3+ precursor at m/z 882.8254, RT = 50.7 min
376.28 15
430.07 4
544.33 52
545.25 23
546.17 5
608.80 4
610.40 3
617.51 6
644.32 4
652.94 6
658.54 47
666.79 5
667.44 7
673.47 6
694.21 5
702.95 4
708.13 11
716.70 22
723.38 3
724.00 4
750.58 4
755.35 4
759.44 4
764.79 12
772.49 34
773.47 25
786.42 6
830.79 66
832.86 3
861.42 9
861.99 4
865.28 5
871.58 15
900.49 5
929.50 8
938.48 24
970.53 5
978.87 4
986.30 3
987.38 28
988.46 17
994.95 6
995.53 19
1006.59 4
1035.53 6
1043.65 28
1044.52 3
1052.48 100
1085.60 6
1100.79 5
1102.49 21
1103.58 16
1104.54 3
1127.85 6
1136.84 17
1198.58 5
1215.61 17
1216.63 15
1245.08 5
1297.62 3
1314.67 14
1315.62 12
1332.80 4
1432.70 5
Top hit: EADK(tmt)LGYNLVVLDSQNNPAK(tmt)
How sure: 99%
Could also be: none
Error: +4.3 ppm
Bond coverage: 13 of 19
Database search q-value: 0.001
Source protein: Ribose import binding protein RbsB (rbsB, P02925)
Residues: 51-70
Stretches of unproven order: E1-K4, G6-Y7, N8-V10
Annotated peaks: 376.28 = y1, 544.33 = y3, 545.25 = y3 isotope, 666.79 = b10^2+, 673.47 = b4, 716.70 = b11^2+, 772.49 = y5, 786.42 = b5, 830.79 = b13^2+, 900.49 = y6, 929.50 = b15-17^2+ or b15-18^2+, 938.48 = b15^2+, 970.53 = y7-17, 987.38 = y7 or y16^2+, 995.53 = b16^2+, 1006.59 = b7, 1052.48 = b17^2+, 1085.60 = y8-17, 1100.79 = b18^2+, 1102.49 = y8, 1103.58 = y8 isotope, 1198.58 = y9-17, 1215.61 = y9, 1297.62 = y10-17, 1314.67 = y10, 1315.62 = y10 isotope, 1332.80 = b10

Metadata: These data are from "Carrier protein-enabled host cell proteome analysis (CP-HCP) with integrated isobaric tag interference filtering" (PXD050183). The sample was obtained from Escherichia coli. Sample conditions: strain: DH5-alpha; material: cell lysate digest; medium: LB broth. Enzyme used for proteolysis: trypsin. The instrument in this experiment was Orbitrap Fusion; ions were fragmented by CID. Low-resolution MS/MS; allow 0.5 m/z on fragment masses.